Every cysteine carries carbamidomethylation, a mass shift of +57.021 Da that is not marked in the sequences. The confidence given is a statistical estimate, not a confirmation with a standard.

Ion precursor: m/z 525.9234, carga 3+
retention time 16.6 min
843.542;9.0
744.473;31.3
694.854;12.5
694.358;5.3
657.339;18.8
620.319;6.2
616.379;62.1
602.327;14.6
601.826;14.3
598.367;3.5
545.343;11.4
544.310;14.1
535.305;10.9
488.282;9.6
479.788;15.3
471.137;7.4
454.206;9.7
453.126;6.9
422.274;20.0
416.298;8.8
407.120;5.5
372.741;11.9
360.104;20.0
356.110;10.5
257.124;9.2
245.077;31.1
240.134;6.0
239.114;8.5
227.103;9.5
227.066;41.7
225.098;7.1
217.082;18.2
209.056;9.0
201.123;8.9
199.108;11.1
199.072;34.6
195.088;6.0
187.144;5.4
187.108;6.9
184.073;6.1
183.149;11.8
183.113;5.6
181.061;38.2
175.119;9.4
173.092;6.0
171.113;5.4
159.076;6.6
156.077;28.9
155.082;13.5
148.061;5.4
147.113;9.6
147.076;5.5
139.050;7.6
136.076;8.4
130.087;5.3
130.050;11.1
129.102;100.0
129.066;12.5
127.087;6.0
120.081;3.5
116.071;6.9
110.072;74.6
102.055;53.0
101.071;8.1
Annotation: 147.113 [y1+], 416.298 [y3+], 545.343 [y4+], 616.379 [y5+], 744.473 [y6+], 372.741 [y6++], 843.542 [y7+], 422.274 [y7++], 479.788 [y8++], 544.310 [y9++], 601.826 [y10++], 245.077 [b2+], 129.102 [y1-H2O+], 130.087 [y1-NH3+], 598.367 [y5-H2O+], 535.305 [y9-H2O++], 657.339 [y11-H2O++], 227.066 [b2-H2O+], 356.110 [b3-H2O+], 471.137 [b4-H2O+], 102.055 [a1+], 217.082 [a2+], 360.104 [int(DED)], 602.327 [y10++ iso1]
Proposed peptide: EDEDEDVKAERLK
Certainty: near certain, 99%
PTMs: none
Formula: C64H106N18O28
Mass error: +3.8 ppm
From protein: Cholesterol transporter ABCA5 (ABCA5, Q8WWZ7)
Residues: 1262-1274
Order not fixed by the main ion series: E1-D2, R11-L12

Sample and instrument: Taxonomy: Homo sapiens. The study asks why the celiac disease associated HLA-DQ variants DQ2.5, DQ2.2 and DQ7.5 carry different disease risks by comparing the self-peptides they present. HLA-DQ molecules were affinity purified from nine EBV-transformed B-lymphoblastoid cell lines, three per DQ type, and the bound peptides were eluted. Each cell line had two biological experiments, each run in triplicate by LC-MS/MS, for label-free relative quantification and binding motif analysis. Sample details: strain: EBV-transformed B-lymphoblastoid cell line; material: cells; medium: RPMI with 10% fetal calf serum; extract: HLA-DQ bound peptides, anti-DQ affinity purification and acid elution; method: nano-LC C18, Q Exactive data-dependent acquisition, positive mode. The spectra were recorded with HCD fragmentation.